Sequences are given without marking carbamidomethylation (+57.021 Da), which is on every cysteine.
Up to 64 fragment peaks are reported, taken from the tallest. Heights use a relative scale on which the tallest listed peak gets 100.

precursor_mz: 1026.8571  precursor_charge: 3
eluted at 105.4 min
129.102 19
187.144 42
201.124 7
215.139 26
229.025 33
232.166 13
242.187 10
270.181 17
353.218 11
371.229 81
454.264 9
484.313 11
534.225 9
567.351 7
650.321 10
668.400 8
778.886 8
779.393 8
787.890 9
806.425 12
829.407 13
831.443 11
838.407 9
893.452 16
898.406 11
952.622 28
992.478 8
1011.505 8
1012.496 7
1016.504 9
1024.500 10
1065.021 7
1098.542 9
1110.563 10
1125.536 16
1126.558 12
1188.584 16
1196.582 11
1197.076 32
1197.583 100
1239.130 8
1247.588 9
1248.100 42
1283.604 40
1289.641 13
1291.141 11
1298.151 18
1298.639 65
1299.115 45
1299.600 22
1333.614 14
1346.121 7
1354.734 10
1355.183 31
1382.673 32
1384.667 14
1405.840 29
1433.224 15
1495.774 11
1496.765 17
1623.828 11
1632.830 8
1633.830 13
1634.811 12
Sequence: TLK(+27.99)LTTPTYGDLNHLVSATMSGVTTCLR, probability 90%
PTMs: formylation on K3
Elemental formula: C132H220N36O44S2
Mass error: -1.0 ppm
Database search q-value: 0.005
Neutral mass: 3077.549 Da
Residues whose order the peaks leave open: T1-L2, P7-Y9, G10-N13, G22-V23, T24-R28
Assignments: b3 at 371.229, a2 at 187.144, y12 at 1283.604, y22++ at 1197.076, y13 at 1382.673, b2 at 215.139, y24++ at 1298.151, y14 M+1 at 1496.765, y8 at 893.452, y10 at 1125.536, y22-NH3++ at 1188.584, y24-NH3++ at 1289.641, y15 M+1 at 1633.830, y7 at 806.425, y11 at 1196.582, b4 at 484.313, b3-H2O at 353.218, y14 at 1495.774, y5 at 650.321, y9 at 1024.500, y19++ at 1016.504, y23++ at 1247.588, b6-H2O at 668.400, y15 at 1632.830, b5-H2O at 567.351

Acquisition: organism=Homo sapiens. 1% sarkosyl extraction of frontal cortex, 100,000g pellet, trypsin or Lys-N digestion, stable isotope labelled standards, label-free LC-MS/MS on Orbitrap. The enzyme used for digestion was trypsin. How were the spectra acquired? On Orbitrap Eclipse, using HCD.